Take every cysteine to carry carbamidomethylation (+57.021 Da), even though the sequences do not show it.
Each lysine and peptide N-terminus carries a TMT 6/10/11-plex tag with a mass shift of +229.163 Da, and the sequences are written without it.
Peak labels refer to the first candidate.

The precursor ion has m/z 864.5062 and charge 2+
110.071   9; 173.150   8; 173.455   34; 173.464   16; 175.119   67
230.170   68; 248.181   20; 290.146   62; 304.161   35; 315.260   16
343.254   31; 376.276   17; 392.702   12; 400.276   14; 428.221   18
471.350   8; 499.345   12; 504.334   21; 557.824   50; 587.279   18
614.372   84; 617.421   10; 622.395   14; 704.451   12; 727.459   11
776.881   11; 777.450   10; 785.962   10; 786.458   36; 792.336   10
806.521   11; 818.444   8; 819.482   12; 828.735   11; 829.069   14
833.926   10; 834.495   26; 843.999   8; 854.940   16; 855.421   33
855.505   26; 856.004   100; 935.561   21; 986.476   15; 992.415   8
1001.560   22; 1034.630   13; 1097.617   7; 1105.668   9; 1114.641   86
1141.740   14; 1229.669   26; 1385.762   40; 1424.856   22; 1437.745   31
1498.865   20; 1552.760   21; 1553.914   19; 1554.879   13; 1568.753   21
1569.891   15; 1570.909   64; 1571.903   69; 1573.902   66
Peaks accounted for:
  175.119 y1 +R
  304.161 y2 +E
  587.279 y5 +GPE
  1001.560 y7 +GK
  1114.641 y8 +I
  557.824 y8 2+
  1229.669 y9 +D
  1385.762 y11 +GV
  343.254 b1 +L
  400.276 b2 +G
  499.345 b3 +V
  614.372 b4 +D
  727.459 b5 +I
  1141.740 b7 +GK
  1424.856 b10 +GPE
  777.450 b11 2+ +E
  1097.617 y8-NH3
  315.260 a1
  471.350 a3
  855.505 precursor-H2O 2+
  230.170 cleaved tag
Interpretation: LGVDIGKGPEER (0.99)
Matched intensity: 41% | Bond coverage: 8 of 11 | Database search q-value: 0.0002 | Source protein: ADP/ATP translocase 4 (SLC25A31, Q9H0C2) | Residues: 153-164

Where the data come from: Origin (species): Homo sapiens. Experimental condition: material: sperm from semen; clinical group: normal. Enzyme: trypsin. Instrument: Orbitrap Fusion, HCD.